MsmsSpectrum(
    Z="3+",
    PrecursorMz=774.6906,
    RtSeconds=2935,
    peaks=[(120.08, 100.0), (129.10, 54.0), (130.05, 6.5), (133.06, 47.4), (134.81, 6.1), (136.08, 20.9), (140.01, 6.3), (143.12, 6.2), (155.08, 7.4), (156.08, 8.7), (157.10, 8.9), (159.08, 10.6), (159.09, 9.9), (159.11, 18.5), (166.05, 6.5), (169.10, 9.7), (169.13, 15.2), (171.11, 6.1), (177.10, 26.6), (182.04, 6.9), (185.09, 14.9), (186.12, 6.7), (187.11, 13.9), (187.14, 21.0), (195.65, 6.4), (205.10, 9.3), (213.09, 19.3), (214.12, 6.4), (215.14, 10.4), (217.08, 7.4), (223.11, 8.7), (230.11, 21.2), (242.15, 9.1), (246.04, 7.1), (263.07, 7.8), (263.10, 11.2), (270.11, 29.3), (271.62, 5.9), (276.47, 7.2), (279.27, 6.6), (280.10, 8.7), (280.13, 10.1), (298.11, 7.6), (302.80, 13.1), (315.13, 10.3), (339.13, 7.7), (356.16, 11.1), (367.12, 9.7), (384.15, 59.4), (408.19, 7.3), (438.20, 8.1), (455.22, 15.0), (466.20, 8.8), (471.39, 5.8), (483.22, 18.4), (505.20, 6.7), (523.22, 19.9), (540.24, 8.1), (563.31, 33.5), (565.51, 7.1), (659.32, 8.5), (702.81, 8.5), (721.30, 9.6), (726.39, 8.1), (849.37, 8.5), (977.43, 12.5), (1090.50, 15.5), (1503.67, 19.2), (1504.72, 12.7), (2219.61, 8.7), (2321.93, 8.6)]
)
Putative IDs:
- SVEMHHQQLQEGVPGDNVGFN, 90%
Calculated mass: 2321.0495 Da | Matched intensity: 41% | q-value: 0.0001 | Measured neutral mass: 2321.050 Da | Termini: one end was not made by the enzyme | Residues whose order the peaks leave open: S1-V2, E3-H6, Q10-G12, P14-G19
Peaks accounted for: 120.08 -> immonium F | 384.15 -> internal PGDN | 133.06 -> y1 | 270.11 -> internal PGD | 1503.67 -> b13 | 159.11 -> a2 | 483.22 -> internal PGDNV | 1090.50 -> b9 | 187.11 -> b2 | 977.43 -> b8 | 263.10 -> y2-NH3 | 315.13 -> internal QEG | 280.13 -> y2 | 169.10 -> b2-H2O | 721.30 -> b6 | 849.37 -> b7 | 702.81 -> b12^2 | 540.24 -> internal PGDNVG

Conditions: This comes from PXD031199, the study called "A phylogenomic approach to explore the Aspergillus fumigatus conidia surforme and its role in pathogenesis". Conditions of this sample: material: conidial surface peptides (trypsin shaving); medium: potato dextrose agar. The proteins were cleaved with trypsin. For these measurements the instrument was Q Exactive HF.